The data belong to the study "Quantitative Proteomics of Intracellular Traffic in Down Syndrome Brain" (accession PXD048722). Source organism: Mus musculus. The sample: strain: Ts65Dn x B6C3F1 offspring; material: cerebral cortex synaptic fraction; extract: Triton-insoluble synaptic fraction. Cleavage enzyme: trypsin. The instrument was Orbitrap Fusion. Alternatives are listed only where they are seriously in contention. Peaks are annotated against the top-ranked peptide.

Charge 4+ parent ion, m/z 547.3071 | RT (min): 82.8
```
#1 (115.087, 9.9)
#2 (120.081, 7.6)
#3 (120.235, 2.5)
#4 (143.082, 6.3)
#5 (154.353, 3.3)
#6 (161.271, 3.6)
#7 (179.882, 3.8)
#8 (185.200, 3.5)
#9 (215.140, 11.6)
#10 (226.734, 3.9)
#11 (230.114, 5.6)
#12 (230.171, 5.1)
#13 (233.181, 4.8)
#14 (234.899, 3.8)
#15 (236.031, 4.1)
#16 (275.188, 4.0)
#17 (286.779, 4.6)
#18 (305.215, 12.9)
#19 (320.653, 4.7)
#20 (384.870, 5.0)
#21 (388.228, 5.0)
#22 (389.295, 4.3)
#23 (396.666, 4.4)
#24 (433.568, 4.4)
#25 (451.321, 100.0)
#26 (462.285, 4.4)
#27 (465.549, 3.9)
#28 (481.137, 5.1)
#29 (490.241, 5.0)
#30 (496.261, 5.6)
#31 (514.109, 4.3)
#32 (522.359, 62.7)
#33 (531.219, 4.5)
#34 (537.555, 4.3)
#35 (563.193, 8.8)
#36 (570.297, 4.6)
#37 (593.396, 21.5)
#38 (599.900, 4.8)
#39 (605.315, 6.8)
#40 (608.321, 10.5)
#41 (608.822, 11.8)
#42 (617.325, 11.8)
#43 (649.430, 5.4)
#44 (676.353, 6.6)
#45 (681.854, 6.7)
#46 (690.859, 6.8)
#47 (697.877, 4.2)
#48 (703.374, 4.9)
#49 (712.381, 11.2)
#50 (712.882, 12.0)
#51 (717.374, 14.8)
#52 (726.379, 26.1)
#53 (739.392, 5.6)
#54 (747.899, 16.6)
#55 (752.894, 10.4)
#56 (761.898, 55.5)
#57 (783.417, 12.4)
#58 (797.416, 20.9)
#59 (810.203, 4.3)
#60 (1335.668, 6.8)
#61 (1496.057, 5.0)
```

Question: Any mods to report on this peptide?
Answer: Yes, a TMTpro tag on K5 and a TMTpro tag on K15.

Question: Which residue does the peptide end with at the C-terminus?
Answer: Residue: lysine (K).

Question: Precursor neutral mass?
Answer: Mass (neutral) 2185.199 Da, computed as (m/z − 1.00728) × 4.

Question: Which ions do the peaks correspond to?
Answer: internal AA-CO 115.087, imm F 120.081, internal AA 143.082, a2 215.140, intact tag 305.215, y1 451.321, internal RDFA 490.241, y2 522.359, y3 593.396, b8-H2O^2+ 608.321, b8-H2O^2+ isotope 608.822, b8^2+ 617.325, b9-H2O^2+ 681.854, b9^2+ 690.859, b10-H2O^2+ 717.374, b10^2+ 726.379, b11-H2O^2+ 752.894, b11^2+ 761.898, b12^2+ 797.416

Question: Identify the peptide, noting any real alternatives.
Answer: EIGDK(+304.21)DRDFAAAAAK(+304.21) (confident, 99%)